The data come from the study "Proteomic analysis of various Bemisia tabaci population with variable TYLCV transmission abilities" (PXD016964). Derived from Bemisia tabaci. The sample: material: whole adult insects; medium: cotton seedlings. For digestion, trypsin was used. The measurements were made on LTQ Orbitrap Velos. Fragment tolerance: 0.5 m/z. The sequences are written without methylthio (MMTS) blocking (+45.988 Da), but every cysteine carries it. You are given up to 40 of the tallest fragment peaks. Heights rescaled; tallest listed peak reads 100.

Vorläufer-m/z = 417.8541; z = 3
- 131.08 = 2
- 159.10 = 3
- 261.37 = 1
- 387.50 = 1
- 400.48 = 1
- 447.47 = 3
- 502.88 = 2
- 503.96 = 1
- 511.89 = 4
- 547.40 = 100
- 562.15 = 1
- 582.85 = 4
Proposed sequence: SAAEFAIEHCK 99%
Elemental formula: C53H82N14O17S2 | Precursor mass error: -1.5 ppm | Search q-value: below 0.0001 | Taxon: Bemisia tabaci | Observed mass: 1250.540 Da
Assignments:
m/z 131.08: a2
m/z 159.10: b2
m/z 447.47: y7(2+)
m/z 511.89: y8(2+)
m/z 547.40: y9(2+)
m/z 582.85: y10(2+)